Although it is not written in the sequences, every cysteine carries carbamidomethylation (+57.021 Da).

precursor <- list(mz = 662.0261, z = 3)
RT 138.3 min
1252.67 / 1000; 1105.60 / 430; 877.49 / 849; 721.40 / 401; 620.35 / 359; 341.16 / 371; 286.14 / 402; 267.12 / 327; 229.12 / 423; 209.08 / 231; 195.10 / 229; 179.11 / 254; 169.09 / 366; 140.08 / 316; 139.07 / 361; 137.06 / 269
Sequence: LDGVPLHFLDGVTFQGLR
Assignment confidence: probable
Mass error: -0.7 ppm; Intensity explained: 59%; Backbone bonds with an ion: 7 of 17; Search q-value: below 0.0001; Measured neutral mass: 1983.056 Da
Ion assignments:
b2 229.12
b3 286.14
y5 620.35
y6 721.40
y8 877.49
y10 1105.60
y11 1252.67

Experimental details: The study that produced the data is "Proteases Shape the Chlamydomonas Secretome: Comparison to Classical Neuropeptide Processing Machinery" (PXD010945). organism=Chlamydomonas reinhardtii. Sample conditions: material: soluble secretome of mating gametes; extract: SDS-PAGE gel slice, tryptic digest. Digested with trypsin. The experiment used Orbitrap Fusion as its mass spectrometer.